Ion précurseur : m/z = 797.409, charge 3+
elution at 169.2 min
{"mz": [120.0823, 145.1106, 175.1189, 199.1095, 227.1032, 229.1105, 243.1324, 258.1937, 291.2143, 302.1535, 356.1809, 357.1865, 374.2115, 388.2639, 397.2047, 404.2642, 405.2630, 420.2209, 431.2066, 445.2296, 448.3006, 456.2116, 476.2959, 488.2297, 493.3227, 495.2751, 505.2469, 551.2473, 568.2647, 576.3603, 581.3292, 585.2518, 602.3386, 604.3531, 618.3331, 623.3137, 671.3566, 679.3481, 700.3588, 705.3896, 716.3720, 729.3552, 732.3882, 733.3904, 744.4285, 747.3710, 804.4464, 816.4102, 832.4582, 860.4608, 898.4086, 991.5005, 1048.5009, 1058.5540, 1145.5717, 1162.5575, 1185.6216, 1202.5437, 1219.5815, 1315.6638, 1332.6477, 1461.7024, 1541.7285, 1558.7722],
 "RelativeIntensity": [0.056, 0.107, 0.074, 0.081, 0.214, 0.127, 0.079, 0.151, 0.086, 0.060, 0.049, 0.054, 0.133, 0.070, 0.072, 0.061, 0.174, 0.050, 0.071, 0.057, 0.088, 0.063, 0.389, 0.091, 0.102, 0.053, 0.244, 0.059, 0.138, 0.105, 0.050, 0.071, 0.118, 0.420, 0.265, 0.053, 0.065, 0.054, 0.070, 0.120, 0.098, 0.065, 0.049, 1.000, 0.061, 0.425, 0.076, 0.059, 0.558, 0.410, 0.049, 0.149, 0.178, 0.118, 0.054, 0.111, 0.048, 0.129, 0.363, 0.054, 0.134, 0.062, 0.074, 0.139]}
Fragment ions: y1 +R 175.1189, y4 +GAA 374.2115, y5 +M 505.2469, y6 +I 618.3331, y7 +E 747.3710, y8 +I 860.4608, y9 +M 991.5005, y10 +G 1048.5009, y11 +N 1162.5575, y12 +G 1219.5815, y13 +I 1332.6477, y14 +E 1461.7024, y15 +P 1558.7722, b1 +[+144.1021]-L 258.1937, b2 +F 405.2630, b3 +A 476.2959, b4 +Q 604.3531, b5 +E 733.3904, b6 +V 832.4582, b8 +PE 1058.5540, y4-NH3 357.1865, y5-NH3 488.2297, y7-H2O 729.3552, y12-NH3 1202.5437, y15-NH3 1541.7285, b5-NH3 716.3720, a3 448.3006, a4 576.3603, int. EI 243.1324, int. GMI 302.1535, int. PEIG 397.2047, int. PEIGNG 568.2647, Imm-F 120.0823
Top hit: [+144.1021]-LFAQEVPEIGNGMIEIMGAAR
Match probability: 0.99
Modified residues: an iTRAQ 4-plex tag on the N-terminus | Theoretical neutral mass: 2389.2256 Da | Explained intensity: 74% | Bonds covered: 18 of 20 | Protein: Transcription termination/antitermination protein NusA (nusA, A0A2W1K6K7) | Observed mass: 2389.205 Da | Residues the ladder does not order: G18-A20

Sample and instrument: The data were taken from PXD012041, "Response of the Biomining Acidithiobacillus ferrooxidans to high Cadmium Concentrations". This one is from Acidithiobacillus ferrooxidans ATCC 53993. Recorded for this sample: strain: ATCC 53993; material: cells; itraq mix: control (114), adapted to 100 mM CdSO4 (115), 60 min shock in 75 mM CdSO4 (116). Proteins were subjected to digestion with trypsin. Data were collected on TripleTOF 5600.